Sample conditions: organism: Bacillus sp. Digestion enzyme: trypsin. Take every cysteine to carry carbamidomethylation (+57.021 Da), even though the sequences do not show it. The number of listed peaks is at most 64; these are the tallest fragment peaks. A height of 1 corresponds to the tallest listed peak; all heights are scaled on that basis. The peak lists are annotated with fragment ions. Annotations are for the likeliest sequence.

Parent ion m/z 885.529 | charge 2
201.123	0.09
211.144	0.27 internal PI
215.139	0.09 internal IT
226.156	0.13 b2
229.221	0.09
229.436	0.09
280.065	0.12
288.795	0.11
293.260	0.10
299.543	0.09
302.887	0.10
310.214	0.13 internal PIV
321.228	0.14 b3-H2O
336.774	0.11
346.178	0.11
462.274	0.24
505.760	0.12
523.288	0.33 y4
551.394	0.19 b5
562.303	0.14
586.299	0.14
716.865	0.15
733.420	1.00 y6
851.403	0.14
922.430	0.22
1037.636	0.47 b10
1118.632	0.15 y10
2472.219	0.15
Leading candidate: KPIVITGSQIPITFQK (probable, 90%)
Modified residues: none
Formula: C83H140N20O22
Matched intensity: 55%
Bond coverage: 5 of 15